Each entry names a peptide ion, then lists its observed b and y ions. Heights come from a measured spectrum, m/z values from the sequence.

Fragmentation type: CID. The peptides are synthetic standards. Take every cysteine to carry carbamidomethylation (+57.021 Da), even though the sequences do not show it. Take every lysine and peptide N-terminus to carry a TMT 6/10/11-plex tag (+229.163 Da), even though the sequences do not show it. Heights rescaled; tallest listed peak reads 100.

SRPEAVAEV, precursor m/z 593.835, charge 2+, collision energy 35
350.203   8% = b4 2+,
385.722   4% = b5 2+,
435.256   6% = b6 2+,
435.738   3% = y8 2+,
470.774   19% = b7 2+,
473.303   3% = b2,
535.296   80% = b8 2+,
570.356   100% = b3,
699.399   2% = b4,
714.367   2% = y7,
770.436   1% = b5,
869.504   6% = b6,
870.468   3% = y8,
940.541   7% = b7,
1069.584   2% = b8

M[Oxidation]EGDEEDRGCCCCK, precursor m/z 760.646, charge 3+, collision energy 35
376.276   6% = y1,
377.206   3% = b1,
428.687   3% = y4 2+,
506.248   8% = b2,
508.703   2% = y5 2+,
536.306   9% = y2,
537.214   4% = y6 2+,
604.259   8% = b8 2+,
615.264   65% = y7 2+,
632.769   1% = b9 2+,
672.778   72% = y8 2+,
678.297   29% = b4,
696.337   14% = y3,
712.785   3% = b10 2+,
737.299   11% = y9 2+,
792.800   13% = b11 2+,
801.820   100% = y10 2+,
807.339   9% = b5,
856.368   6% = y4,
859.334   3% = y11 2+,
872.815   11% = b12 2+,
887.844   31% = y12 2+,
936.382   16% = b6,
952.831   19% = b13 2+,
1016.398   3% = y5,
1051.409   20% = b7,
1073.420   10% = y6,
1229.521   1% = y7

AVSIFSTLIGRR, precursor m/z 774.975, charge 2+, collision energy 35
301.207   13% = b1,
388.242   6% = y3,
400.276   13% = b2,
487.308   11% = b3,
501.326   11% = y4,
600.392   23% = b4,
614.410   2% = y5,
624.875   2% = y11 2+,
687.919   40% = b11 2+,
715.457   6% = y6,
747.460   28% = b5,
802.489   4% = y7,
834.492   4% = b6,
935.540   4% = b7,
949.558   15% = y8,
1048.624   9% = b8,
1062.642   2% = y9,
1149.674   6% = y10,
1161.708   15% = b9,
1218.729   6% = b10,
1248.742   6% = y11,
1374.831   100% = b11

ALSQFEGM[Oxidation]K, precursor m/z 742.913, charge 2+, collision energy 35
301.207   49% = b1,
355.191   1% = y4 2+,
376.276   42% = y1,
414.291   52% = b2,
492.755   2% = y6 2+,
501.323   38% = b3,
523.311   6% = y2,
536.271   6% = y7 2+,
580.333   51% = y3,
592.813   8% = y8 2+,
629.382   54% = b4,
709.375   35% = y4,
776.450   33% = b5,
856.444   42% = y5,
905.493   100% = b6,
962.514   20% = b7,
984.502   15% = y6,
1071.534   41% = y7,
1109.550   14% = b8,
1184.618   22% = y8

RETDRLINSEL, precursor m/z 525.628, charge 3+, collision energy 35
258.161   8% = b2 2+,
308.684   4% = b3 2+,
366.198   96% = b4 2+,
386.271   4% = b1,
422.748   4% = y7 2+,
444.248   20% = b5 2+,
500.790   8% = b6 2+,
557.333   20% = b7 2+,
614.354   20% = b8 2+,
657.870   16% = b9 2+,
722.391   100% = b10 2+,
731.389   24% = b4,
844.489   24% = y7